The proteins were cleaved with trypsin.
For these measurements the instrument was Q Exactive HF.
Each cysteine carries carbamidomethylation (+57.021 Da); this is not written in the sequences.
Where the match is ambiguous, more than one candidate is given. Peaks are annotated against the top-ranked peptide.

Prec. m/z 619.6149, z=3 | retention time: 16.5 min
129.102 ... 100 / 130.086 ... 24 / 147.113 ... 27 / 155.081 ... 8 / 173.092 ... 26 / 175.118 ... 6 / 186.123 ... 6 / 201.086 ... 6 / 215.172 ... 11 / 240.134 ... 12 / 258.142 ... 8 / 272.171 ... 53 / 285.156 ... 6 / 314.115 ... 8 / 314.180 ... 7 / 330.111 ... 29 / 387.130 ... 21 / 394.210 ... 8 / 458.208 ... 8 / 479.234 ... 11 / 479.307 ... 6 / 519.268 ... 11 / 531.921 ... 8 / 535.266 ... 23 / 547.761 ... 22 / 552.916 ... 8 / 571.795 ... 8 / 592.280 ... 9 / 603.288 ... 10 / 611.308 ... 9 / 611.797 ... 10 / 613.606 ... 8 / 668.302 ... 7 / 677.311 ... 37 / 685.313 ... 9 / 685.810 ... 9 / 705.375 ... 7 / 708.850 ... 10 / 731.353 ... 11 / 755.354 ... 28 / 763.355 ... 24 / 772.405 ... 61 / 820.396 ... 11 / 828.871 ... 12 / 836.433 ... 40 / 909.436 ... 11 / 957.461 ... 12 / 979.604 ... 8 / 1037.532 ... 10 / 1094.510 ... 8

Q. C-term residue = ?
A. Residue: lysine (K).

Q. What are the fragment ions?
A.
m/z 147.113: y1+ +K
m/z 535.266: y5+
m/z 705.375: y7+ +AV
m/z 820.396: y8+ +D
m/z 957.461: y9+ +H
m/z 479.234: y9++
m/z 1094.510: y10+ +H
m/z 547.761: y10++
m/z 611.797: y11++ +Q
m/z 677.311: y12++ +M
m/z 755.354: y14++ +GV
m/z 828.871: y15++ +M(+15.99)
m/z 552.916: y15+++
m/z 201.086: b2+ +EA
m/z 129.102: y1-H2O+
m/z 130.086: y1-NH3+
m/z 258.142: y2-H2O+
m/z 603.288: y11-NH3++
m/z 668.302: y12-H2O++
m/z 330.111: b3-H2O+
m/z 387.130: b4-H2O+
m/z 173.092: a2+
m/z 613.606: prec-H2O+++

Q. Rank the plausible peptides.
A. EAM(+15.99)GVMQHHDAVTGTEK
Conf.: 0.99
Alternatives: none found